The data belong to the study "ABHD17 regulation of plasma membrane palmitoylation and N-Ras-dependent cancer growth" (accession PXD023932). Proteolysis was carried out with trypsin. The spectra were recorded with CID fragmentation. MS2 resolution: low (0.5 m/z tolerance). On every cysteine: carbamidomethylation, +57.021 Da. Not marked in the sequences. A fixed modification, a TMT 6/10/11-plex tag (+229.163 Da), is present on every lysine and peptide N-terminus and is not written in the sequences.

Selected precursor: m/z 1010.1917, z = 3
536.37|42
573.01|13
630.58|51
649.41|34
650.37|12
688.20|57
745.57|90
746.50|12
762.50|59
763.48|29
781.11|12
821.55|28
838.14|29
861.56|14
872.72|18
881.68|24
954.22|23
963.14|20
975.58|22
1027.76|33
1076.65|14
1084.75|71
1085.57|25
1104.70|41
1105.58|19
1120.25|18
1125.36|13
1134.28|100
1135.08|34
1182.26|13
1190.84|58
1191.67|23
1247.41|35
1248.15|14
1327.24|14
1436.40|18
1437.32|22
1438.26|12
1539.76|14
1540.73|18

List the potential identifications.
FSKPPEDDDANSYENVLICK
Conf.: high

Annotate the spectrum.
- b_16++, 1134.28
- b_9++, 745.57
- b_15++, 1084.75
- y_4, 762.50
- b_17++, 1190.84
- b_8++, 688.20
- b_7++, 630.58
- y_2, 536.37
- y_7 or y_17++, 1104.70
- b_18++, 1247.41
- y_3, 649.41
- b_14++, 1027.76
- y_4 isotope, 763.48
- b_11++, 838.14
- b_3, 821.55
- b_12++, 881.68
- b_13-H2O++, 954.22
- y_6, 975.58
- b_13++, 963.14
- y_11, 1539.76
- y_5, 861.56
- b_6++, 573.01
- b_10++, 781.11
- y_3 isotope, 650.37

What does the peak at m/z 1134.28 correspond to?
Peak m/z 1134.28 -> b_16++: the first 16 residues (FSKPPEDDDANSYENV), charge 2+.

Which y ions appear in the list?
y2, y3, y4, y5, y6 and y11.

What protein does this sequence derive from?
Linker for activation of T-cells family member 2 (LAT2, Q9GZY6), residues 124 to 143.